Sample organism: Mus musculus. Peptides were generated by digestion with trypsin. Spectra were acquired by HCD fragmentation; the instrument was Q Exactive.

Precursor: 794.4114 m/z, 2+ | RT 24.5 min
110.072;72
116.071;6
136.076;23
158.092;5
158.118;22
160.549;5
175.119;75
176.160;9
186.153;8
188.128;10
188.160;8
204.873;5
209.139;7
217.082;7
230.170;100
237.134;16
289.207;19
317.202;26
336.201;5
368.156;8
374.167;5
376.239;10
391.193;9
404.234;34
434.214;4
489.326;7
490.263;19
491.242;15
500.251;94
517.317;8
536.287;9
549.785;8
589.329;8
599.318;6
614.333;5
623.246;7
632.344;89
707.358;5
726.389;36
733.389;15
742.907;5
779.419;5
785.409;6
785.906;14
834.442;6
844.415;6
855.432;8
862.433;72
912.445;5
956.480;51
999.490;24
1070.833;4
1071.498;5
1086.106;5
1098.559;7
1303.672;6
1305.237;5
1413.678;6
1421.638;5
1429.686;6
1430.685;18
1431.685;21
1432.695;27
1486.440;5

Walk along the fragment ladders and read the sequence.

Precursor m/z = 794.4114, charge = 2+, neutral mass = 1586.808 Da.

From the C-terminus, the y series, with water plus one proton (19.018) as its origin:
y1 175.119: +156.101 = R
y3 391.193: +216.074 = perhaps D + T, or E + S (order unknown)
y4 490.263: +99.070 = V
y5 589.329: +99.066 = V
y6 726.389: +137.060 = H
y7 855.432: +129.043 = E
y8 956.480: +101.048 = T
y9 1071.498: +115.018 = D
What is left from the last y ion to MH+: 516.32 = perhaps M + R, after taking off the terminal +229.16 (order unknown)

With a proton (1.007) as the starting point, the b ladder from the N-terminus reads:
b1 317.202: +316.195 = S with the terminal +229.16
b2 404.234: +87.032 = S
b3 517.317: +113.083 = L/I
b4 632.344: +115.027 = D
b5 733.389: +101.045 = T
b6 862.433: +129.044 = E
b7 999.490: +137.057 = H
b8 1098.559: +99.069 = V

Reading, N- to C-terminus: [TMT6plex]-SSLDTEHVV(216.074 Da)R (unresolved stretches are given as masses). Leu and Ile weigh the same, so both are written L.

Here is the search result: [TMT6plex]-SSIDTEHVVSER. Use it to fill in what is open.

SE accounts for the 216.074 gap (calc. 216.075).
Its calculated mass is 1586.810 Da, and the precursor gives 1586.808.

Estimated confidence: 0.99
Matched peaks: 110.07 immonium H, 158.09 y1-NH3, 175.12 y1, 209.14 int(HV-CO), 217.08 int(DT), 230.17 whole tag, 237.13 int(HV), 289.21 a1, 317.20 b1, 336.20 int(HVV), 368.16 int(TEH), 374.17 y3-NH3, 376.24 a2, 391.19 y3, 404.23 b2, 489.33 a3, 490.26 y4, 491.24 b7-H2O^2+, 500.25 b7^2+, 517.32 b3, 549.79 b8^2+, 589.33 y5, 599.32 b9^2+, 614.33 b4-H2O, 632.34 b4, 707.36 b11^2+, 726.39 y6, 733.39 b5, 785.41 precursor-H2O^2+, 785.91 precursor-NH3^2+, 834.44 a6, 844.42 b6-H2O, 855.43 y7, 862.43 b6, 956.48 y8, 999.49 b7, 1071.50 y9, 1098.56 b8